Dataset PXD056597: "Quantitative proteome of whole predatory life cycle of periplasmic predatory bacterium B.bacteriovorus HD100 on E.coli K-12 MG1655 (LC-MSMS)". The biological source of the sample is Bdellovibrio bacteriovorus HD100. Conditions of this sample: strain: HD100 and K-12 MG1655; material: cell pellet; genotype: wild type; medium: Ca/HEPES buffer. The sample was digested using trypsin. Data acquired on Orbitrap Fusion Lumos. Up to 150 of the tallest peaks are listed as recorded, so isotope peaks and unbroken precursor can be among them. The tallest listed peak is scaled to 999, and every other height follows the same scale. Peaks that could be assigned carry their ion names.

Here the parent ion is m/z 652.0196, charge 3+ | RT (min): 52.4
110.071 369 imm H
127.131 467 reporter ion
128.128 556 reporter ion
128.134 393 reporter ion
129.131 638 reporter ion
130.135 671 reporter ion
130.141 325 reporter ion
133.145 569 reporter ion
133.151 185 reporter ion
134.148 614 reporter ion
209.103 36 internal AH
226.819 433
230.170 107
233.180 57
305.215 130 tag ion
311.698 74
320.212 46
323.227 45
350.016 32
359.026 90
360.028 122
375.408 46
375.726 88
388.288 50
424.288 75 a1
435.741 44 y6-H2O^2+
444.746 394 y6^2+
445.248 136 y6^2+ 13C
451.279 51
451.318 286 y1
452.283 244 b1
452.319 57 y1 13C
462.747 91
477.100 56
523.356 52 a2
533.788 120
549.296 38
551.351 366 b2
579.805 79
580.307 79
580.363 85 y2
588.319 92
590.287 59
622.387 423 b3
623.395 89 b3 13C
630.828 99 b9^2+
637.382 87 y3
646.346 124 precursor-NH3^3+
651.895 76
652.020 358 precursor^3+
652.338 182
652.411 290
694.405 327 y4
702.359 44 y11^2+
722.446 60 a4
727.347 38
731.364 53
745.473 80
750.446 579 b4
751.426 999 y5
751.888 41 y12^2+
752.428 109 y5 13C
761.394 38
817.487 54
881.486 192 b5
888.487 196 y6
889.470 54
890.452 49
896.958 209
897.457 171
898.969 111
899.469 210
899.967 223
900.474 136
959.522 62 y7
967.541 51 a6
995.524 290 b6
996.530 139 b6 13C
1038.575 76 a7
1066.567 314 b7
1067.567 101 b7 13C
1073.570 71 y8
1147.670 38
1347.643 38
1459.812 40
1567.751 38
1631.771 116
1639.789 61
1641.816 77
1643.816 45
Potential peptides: {"(+304.21)-FVAQMNAHGGGEK(+304.21)": 0.99}
Modified residues: a TMTpro tag on the N-terminus and a TMTpro tag on K13; Monoisotopic mass: 1953.0388 Da; Error: -0.9 ppm; Explained intensity: 73%; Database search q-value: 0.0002; Source protein: ABC transporter substrate binding protein (Bd3413, Q6MHX1); Location: 197-209; Species: Bdellovibrio bacteriovorus; Observed mass: 1953.037 Da